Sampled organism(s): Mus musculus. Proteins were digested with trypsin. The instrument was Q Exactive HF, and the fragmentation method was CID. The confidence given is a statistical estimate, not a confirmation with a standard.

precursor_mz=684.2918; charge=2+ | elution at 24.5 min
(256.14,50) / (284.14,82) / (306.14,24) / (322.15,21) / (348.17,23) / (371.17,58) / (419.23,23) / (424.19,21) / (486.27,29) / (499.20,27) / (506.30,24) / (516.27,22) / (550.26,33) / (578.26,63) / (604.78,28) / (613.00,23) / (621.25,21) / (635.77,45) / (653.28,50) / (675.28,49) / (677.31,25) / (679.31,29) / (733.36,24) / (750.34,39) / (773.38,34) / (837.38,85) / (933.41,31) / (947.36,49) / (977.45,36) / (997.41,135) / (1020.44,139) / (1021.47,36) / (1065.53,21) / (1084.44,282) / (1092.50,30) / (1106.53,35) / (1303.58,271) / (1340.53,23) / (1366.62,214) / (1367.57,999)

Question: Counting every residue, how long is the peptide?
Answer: The peptide is 11 residues long.

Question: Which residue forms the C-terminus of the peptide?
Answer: Arginine, symbol R.

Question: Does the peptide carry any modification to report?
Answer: Yes, namely carbamidomethylation on C4 and oxidation on M10.

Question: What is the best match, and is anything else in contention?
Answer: PWSC[+57.0215]SAEEVM[+15.9949]R
Reliability: high
Close rivals: none in contention

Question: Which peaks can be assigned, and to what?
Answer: 256.14 = a(2), 284.14 = b(2), 322.15 = y(2), 371.17 = b(3), 486.27 = y(4)-CH4SO, 499.20 = y(8) 2+, 550.26 = y(4), 635.77 = y(10) 2+, 675.28 = precursor-H2O 2+, 679.31 = y(5), 750.34 = y(6), 773.38 = y(7)-CH4SO, 837.38 = y(7), 933.41 = y(8)-CH4SO, 947.36 = b(8), 997.41 = y(8), 1020.44 = y(9)-CH4SO, 1084.44 = y(9), 1367.57 = precursor

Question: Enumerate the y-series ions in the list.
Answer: y2, y4, y5, y6, y7, y8, y9 and y10.

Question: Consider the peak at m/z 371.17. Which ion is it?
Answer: m/z 371.17 is b(3): the first 3 residues (PWS), charge 1+.